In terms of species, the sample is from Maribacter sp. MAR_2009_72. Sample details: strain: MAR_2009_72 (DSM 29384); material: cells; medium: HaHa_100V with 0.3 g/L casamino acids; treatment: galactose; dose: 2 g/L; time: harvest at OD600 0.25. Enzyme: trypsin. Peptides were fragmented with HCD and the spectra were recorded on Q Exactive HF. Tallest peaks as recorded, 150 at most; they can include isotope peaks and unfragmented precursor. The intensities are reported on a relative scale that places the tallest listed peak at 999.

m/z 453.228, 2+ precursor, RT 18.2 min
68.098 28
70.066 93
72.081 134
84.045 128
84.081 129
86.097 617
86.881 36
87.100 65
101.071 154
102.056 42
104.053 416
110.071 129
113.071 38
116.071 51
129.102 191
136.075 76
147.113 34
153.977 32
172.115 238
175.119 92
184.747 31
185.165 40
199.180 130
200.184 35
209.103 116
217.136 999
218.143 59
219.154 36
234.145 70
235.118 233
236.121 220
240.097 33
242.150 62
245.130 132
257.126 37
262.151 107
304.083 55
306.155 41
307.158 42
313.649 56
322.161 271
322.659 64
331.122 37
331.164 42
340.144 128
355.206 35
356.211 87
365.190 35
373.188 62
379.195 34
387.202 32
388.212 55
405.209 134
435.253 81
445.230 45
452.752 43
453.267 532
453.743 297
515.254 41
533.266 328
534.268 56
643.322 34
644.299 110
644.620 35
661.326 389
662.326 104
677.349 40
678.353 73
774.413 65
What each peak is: 175.119 -> y1 +R, 262.151 -> y2 +S, 405.209 -> y3 +E(me), 533.266 -> y4 +Q, 661.326 -> y5 +Q, 331.164 -> y5²⁺, 774.413 -> y6 +L, 245.130 -> b2 +ML, 373.188 -> b3 +Q, 644.299 -> b5 +QE(me), 387.202 -> y3-H2O, 515.254 -> y4-H2O, 643.322 -> y5-H2O, 322.161 -> y5-H2O²⁺, 379.195 -> y6-NH3²⁺, 217.136 -> a2, 242.150 -> internal-LQ, 257.126 -> internal-QQ, 84.045 -> Q-NH3 immonium, 86.097 -> L/I immonium, 101.071 -> Q immonium, 104.053 -> M immonium, 87.100 -> L/I immonium iso1, 322.659 -> y5-H2O²⁺ iso1, 534.268 -> y4 iso1, 662.326 -> y5 iso1
Peptide call: MLQQE(me)SR
Reliability: good, 85%
Close rivals: none
Formula: C36H64N12O13S
Explained intensity: 54%
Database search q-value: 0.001
Measured neutral mass: 904.441 Da
Order not fixed by the main ion series: none